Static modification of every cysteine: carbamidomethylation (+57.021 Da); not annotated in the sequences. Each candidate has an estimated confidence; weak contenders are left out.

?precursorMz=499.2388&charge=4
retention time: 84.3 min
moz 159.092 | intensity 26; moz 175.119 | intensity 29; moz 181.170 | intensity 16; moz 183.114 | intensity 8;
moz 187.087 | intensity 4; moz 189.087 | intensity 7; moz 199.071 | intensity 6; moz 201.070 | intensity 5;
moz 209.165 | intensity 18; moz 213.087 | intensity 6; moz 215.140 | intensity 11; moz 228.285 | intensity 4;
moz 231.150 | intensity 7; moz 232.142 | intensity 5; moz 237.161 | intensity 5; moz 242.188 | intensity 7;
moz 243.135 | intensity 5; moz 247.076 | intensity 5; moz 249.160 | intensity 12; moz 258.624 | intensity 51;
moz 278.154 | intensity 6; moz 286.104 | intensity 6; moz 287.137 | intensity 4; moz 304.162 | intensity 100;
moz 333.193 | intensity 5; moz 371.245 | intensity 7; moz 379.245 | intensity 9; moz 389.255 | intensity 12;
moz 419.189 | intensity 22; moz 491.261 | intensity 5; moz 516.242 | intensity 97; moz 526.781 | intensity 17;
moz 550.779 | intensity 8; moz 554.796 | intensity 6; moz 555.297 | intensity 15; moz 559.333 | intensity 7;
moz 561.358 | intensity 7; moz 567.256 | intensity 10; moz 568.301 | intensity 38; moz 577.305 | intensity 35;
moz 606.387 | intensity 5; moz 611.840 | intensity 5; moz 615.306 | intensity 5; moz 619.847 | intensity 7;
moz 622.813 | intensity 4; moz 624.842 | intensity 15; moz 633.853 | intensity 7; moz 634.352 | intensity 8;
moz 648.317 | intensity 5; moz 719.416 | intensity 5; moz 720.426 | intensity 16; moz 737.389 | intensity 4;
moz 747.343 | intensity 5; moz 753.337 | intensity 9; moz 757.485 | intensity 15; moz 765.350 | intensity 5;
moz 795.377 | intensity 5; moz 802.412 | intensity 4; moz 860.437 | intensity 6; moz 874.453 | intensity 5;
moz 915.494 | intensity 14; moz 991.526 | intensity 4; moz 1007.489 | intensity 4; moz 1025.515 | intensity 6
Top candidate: MDTSVFGLHM[+15.9949]YHPALMK (0.55)
Neutral mass: 1992.926 Da
Marked peaks:
278.15 → y2
559.33 → y5
874.45 → y15(2+)
247.08 → b2
Probable second peptide in the scan: KLFPDSNLHTIIVPDER (4+, m/z 499.27): y1 175.12, b2 242.19, y2 304.16, b3 389.26, y3 419.19, y4 516.24, y5 615.31, b7 802.41, b8 915.49

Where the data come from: Taxonomy: Bombyx mori. Sample details: material: whole animal; time: egg, freshly laid (white); stage: egg. Peptides were generated by digestion with trypsin. Instrument: Orbitrap Exploris 480; fragmentation: HCD.